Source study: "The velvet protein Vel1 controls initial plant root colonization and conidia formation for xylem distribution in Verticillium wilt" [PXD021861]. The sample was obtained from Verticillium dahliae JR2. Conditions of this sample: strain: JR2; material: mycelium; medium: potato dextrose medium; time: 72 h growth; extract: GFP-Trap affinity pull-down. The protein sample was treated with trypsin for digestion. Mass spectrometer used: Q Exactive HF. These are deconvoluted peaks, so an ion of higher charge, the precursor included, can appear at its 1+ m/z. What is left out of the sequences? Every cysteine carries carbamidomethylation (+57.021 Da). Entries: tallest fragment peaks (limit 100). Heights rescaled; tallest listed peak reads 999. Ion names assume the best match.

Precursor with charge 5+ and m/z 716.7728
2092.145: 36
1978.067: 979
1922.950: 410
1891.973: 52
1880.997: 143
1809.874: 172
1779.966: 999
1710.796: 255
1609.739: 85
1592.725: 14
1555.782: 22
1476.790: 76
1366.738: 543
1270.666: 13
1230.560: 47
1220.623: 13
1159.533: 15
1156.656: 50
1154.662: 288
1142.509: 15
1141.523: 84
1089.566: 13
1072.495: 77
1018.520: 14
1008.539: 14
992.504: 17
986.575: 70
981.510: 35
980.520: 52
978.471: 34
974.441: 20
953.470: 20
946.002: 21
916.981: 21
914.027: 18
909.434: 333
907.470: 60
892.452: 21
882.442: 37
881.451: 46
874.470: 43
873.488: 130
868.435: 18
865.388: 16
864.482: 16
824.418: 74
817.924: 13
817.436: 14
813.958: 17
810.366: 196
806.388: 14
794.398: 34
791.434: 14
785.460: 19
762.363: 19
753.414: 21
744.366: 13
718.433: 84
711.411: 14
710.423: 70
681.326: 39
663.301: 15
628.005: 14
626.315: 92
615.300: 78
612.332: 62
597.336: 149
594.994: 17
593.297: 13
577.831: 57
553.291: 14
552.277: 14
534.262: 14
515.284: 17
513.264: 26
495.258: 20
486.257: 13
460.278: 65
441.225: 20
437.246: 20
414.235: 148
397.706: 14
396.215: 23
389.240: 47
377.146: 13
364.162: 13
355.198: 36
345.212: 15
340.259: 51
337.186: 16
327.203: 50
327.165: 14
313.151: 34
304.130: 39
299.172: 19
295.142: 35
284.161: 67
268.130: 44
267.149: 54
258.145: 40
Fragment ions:
- y3, 389.240
- y4, 460.278
- y5, 597.336
- y5++, 299.172
- y6, 710.423
- y7, 873.488
- y7++, 437.246
- y8, 986.575
- y10, 1154.662
- y10++, 577.831
- y12, 1366.738
- y14++, 791.434
- y16, 1779.966
- y17, 1880.997
- y18, 1978.067
- b2, 295.142
- b4, 552.277
- b5, 681.326
- b6, 810.366
- b7, 909.434
- b8, 1072.495
- b9, 1159.533
- b10, 1230.560
- y2-H2O, 258.145
- y18-H2O++, 980.520
- b4-H2O, 534.262
- b4-NH3++, 268.130
- b9-H2O, 1141.523
- b9-NH3, 1142.509
- a2, 267.149
- int PTSK, 414.235
- int PTPTSK, 612.332
- int PTSKPD, 626.315
Candidate: FFKEEEVYSAATSLPTPTSKPDPAIYLHALEK
Reliability: 0.99
Modifications: none | Precursor mass error: +2.6 ppm | Backbone bonds with an ion: 20 of 31 | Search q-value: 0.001 | Organism: Verticillium dahliae | Neutral mass: 3578.828 Da | Residues the ladder does not order: K3-E4, A11-L14, P17-T18, S19-K20, P21-D22, P23-A24, L30-K32